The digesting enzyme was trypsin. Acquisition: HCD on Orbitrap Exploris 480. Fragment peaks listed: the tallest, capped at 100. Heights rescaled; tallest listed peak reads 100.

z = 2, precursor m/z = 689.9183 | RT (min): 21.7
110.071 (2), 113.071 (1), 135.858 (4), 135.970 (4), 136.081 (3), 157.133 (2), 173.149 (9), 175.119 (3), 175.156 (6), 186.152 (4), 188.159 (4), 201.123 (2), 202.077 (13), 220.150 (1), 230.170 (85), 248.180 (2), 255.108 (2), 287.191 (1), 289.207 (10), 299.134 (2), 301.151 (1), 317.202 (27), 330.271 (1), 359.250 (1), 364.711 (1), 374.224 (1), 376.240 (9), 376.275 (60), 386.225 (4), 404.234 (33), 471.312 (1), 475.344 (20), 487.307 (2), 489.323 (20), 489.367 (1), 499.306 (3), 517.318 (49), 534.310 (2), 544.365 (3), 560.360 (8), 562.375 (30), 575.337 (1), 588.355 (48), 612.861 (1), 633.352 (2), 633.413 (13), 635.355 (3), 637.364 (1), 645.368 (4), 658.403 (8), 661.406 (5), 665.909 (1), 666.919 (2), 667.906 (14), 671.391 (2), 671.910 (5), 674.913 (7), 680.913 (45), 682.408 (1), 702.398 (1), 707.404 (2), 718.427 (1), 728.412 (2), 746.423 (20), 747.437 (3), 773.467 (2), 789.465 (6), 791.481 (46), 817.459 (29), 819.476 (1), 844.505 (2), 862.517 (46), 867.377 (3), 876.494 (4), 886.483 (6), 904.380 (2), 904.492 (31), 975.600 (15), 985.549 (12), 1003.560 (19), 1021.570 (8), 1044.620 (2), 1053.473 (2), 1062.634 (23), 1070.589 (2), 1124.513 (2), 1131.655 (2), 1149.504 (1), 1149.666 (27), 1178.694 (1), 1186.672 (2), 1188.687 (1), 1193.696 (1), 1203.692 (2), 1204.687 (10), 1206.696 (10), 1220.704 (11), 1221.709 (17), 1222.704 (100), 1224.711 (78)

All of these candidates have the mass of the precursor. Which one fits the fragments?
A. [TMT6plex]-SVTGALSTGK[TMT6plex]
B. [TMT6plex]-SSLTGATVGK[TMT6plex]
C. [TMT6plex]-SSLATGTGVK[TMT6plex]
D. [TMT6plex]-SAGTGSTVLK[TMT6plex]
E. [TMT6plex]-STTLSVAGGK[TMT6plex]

Choice C, [TMT6plex]-SSLATGTGVK[TMT6plex].

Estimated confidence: 0.99
Peak identities: 201.123 internal-SL, 230.170 cleaved tag, 289.207 a1, 317.202 b1, 359.250 y1-17, 376.240 a2, 376.275 y1, 386.225 b2-18, 404.234 b2, 475.344 y2, 489.323 a3, 499.306 b3-18, 517.318 b3, 560.360 a4, 588.355 b4, 633.413 y4, 671.391 b5-18, 680.913 parent-18(2+), 718.427 a6, 728.412 b6-18, 746.423 b6, 773.467 y6-18, 791.481 y6, 844.505 y7-18, 862.517 y7, 876.494 a8, 886.483 b8-18, 904.492 b8, 975.600 y8, 985.549 b9-18, 1003.560 b9, 1044.620 y9-18, 1062.634 y9